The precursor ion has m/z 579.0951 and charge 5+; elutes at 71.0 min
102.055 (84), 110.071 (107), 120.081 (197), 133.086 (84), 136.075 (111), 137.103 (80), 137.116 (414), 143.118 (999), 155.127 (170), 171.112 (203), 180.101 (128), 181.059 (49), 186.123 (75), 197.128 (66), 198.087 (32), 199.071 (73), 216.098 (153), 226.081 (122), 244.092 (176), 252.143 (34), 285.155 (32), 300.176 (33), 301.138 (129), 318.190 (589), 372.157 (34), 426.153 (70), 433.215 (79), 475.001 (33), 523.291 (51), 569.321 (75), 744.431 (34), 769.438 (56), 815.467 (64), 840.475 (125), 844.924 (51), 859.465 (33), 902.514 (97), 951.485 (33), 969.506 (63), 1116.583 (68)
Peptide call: GLNELM[Oxidation]NVC[Carbamidomethyl]QHVLDK[Label:13C(6)15N(2)]FEASIK[Label:13C(6)15N(2)]DYK[Label:13C(6)15N(2)]
Certainty: fairly confident
Could also be: n/a
Modified residues: oxidation on M6, carbamidomethylation on C9, a heavy SILAC label on K15, a heavy SILAC label on K21 and a heavy SILAC label on K24 | Elemental formula: C107[13C]18H199N27[15N]6O40S2 | Calculated monoisotopic mass: 2890.4419 Da | Intensity explained: 78% | Cleavages seen: 10 of 23 | Protein: DNA-directed RNA polymerases I and III subunit RPAC2 (POLR1D, P0DPB6) | Species: Homo sapiens | Residues whose order the peaks leave open: G1-L2, E4-K15, S19-I20
Identified fragments:
102.055 84 immonium E
110.071 107 immonium H
120.081 197 immonium F
133.086 84 ?
136.075 111 immonium Y
137.103 80 ?
137.116 414 y1-H2O
143.118 999 a2
155.127 170 y1
171.112 203 b2
180.101 128 ?
181.059 49 ?
186.123 75 ?
197.128 66 ?
198.087 32 ?
199.071 73 ?
216.098 153 int NE-CO
226.081 122 int NE-H2O
244.092 176 int NE
252.143 34 int DK[Label:13C(6)15N(2)]
285.155 32 b3
300.176 33 y2-H2O
301.138 129 ?
318.190 589 y2
372.157 34 ?
426.153 70 int C[Carbamidomethyl]QH
433.215 79 y3
475.001 33 ?
523.291 51 ?
569.321 75 y4
744.431 34 ?
769.438 56 y6
815.467 64 ?
840.475 125 y7
844.924 51 ?
859.465 33 ?
902.514 97 ?
951.485 33 ?
969.506 63 y8
1116.583 68 y9

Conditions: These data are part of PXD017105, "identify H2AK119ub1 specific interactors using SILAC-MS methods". The sample under study is from Homo sapiens. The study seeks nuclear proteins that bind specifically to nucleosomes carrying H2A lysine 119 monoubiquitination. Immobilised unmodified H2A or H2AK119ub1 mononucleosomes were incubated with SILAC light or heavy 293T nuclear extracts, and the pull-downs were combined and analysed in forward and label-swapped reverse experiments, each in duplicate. The sample: strain: HEK293T; material: nuclear extract pull-down; extract: mononucleosome pull-down, in-gel digest; bait: H2AK119ub1 mononucleosome and unmodified H2A mononucleosome mixed. The sample was digested using trypsin. Fragmentation by HCD; spectra measured on Q Exactive.